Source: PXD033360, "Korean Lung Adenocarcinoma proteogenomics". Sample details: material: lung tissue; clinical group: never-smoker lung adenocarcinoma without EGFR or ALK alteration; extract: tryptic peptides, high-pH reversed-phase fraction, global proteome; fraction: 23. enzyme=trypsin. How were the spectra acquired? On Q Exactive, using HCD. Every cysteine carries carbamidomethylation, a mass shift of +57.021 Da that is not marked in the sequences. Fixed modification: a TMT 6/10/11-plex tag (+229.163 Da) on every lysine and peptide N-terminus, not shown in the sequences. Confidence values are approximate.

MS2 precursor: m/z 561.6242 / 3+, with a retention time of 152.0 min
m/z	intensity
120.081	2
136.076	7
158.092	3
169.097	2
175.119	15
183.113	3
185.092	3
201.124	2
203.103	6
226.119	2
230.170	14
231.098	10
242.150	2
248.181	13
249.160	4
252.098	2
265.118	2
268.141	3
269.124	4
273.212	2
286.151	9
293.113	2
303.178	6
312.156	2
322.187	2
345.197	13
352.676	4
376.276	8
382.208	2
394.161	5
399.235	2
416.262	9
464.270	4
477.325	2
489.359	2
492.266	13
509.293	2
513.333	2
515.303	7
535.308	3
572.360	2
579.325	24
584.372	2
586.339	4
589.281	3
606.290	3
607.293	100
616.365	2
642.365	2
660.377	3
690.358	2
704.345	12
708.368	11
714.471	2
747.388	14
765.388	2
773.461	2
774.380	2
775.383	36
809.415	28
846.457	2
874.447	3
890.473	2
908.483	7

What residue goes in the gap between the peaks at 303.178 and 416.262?
Between the peaks lies a gap of 113.084, matching leucine or isoleucine (L/I), for which the residue mass is 113.084.

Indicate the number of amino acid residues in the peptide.
Length: 12 residues.

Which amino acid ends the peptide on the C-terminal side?
The residue is arginine (R).

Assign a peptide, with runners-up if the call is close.
* DFDPAVTEYIQR (0.99)

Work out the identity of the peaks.
ion	m/z
immonium F	120.081
immonium Y	136.076
y1-17	158.092
PA internal	169.097
y1	175.119
VT-18 internal	183.113
VT internal	201.124
TE-28 internal	203.103
whole tag	230.170
TE internal	231.098
IQ internal	242.150
EY-28 internal	265.118
y2-17	286.151
EY internal	293.113
y2	303.178
b1	345.197
TEY internal	394.161
y3-17	399.235
y3	416.262
a2	464.270
b2	492.266
y4	579.325
b3-18	589.281
b3	607.293
y5-18	690.358
b4	704.345
y5	708.368
a5	747.388
b5	775.383
y6	809.415
a6	846.457
b6	874.447
y7-18	890.473
y7	908.483

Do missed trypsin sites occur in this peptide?
No missed sites.